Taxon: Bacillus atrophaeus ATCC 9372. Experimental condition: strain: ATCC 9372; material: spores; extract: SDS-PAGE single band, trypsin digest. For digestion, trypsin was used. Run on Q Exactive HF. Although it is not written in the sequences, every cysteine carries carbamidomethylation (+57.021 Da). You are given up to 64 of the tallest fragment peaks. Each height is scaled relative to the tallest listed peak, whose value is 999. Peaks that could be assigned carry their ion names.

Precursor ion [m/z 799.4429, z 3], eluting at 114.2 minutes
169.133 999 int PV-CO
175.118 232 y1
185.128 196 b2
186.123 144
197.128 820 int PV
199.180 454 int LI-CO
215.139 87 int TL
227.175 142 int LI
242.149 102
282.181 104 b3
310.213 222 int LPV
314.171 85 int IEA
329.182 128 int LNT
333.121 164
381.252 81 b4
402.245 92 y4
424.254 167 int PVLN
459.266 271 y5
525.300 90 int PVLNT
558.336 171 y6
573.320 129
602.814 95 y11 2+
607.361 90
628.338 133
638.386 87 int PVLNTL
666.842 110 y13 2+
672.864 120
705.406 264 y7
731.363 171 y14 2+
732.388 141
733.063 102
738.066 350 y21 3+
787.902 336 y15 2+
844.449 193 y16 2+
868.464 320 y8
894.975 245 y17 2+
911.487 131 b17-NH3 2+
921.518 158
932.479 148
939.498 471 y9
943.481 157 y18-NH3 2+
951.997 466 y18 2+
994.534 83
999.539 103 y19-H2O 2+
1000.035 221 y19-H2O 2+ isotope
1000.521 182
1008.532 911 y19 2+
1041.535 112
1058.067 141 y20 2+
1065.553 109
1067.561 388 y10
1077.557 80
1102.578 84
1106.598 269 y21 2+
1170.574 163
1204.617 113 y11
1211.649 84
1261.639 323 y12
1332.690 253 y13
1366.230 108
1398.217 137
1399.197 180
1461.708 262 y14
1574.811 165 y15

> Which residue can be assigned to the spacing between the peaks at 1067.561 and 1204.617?
Taking the difference yields 137.056, in agreement with histidine (H), residue mass 137.059.

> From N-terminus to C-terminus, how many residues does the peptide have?
It has 23 residues.

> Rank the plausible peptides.
1. ALPVLNTLIEAGHQAYFVGGAVR: near certain